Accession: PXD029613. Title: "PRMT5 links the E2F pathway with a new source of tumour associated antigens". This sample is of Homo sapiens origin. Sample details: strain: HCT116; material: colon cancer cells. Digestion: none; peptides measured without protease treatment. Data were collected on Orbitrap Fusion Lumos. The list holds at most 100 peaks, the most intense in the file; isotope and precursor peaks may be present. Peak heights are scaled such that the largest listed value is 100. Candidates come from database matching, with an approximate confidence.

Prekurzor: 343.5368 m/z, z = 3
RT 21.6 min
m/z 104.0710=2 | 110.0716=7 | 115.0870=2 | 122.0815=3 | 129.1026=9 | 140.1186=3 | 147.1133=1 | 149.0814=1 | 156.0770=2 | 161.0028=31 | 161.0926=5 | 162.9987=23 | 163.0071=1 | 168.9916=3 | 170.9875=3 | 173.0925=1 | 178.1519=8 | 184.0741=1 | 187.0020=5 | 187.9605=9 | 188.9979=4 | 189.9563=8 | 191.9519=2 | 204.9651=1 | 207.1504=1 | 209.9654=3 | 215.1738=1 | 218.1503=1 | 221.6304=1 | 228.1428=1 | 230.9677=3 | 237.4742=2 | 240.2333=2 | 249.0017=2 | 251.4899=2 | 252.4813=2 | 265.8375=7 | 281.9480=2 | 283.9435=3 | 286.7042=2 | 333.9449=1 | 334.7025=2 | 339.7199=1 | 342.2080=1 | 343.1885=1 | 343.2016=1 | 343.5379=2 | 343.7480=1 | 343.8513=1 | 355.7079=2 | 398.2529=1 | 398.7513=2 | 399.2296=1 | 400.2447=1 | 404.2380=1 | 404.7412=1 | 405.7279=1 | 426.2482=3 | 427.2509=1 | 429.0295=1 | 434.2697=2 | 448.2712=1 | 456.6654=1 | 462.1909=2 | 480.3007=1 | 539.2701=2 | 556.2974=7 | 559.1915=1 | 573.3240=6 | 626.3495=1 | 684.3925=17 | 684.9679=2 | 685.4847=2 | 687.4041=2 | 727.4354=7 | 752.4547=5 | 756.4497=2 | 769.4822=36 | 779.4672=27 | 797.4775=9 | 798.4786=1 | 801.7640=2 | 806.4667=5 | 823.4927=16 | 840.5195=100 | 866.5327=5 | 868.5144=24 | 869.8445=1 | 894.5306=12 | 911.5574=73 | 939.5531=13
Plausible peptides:
  RERNKLAAA: likely, 75%
  RERNKIAAA: unlikely, 20%
Neutral mass: 1027.589 Da
Annotation (first sequence): 161.0926: y2, 221.6304: b3^2+, 343.5379: p^3+, 426.2482: b7-NH3^2+, 539.2701: b4-NH3, 556.2974: b4, 684.3925: b5, 769.4822: a6, 779.4672: b6-H2O, 797.4775: b6, 798.4786: b6 iso1, 840.5195: a7, 868.5144: b7, 911.5574: a8, 939.5531: b8